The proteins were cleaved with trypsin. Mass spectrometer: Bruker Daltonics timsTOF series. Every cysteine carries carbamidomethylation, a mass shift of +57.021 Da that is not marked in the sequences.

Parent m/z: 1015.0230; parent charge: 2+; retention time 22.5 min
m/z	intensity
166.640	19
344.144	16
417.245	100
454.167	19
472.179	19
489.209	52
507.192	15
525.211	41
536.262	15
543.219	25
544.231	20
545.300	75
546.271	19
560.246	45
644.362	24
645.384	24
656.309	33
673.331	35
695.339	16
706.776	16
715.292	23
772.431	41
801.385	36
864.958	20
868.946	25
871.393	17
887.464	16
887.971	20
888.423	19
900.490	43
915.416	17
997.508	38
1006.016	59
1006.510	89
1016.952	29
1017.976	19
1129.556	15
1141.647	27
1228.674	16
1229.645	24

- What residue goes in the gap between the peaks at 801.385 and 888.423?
  The residue matching the gap of 87.038 is serine (S), residue mass 87.032.

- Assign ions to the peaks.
  y3 +LER 417.245; y4 +Q 545.300; y5 +V 644.362; y6 +Q 772.431; y7 +Q 900.490; y9 +QL 1141.647; y10 +S 1228.674; b4 489.209; b5 +A 560.246; b6 +L 673.331; b7 +Q 801.385; b8 +S 888.423; b10 +QL 1129.556; b4-NH3 472.179; b5-NH3 543.219; b6-NH3 656.309; b8-NH3 871.393; parent-H2O++ 1006.016; parent-NH3++ 1006.510

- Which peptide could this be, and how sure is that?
  QQMTALQSQLQQVQLER
Assignment confidence: very high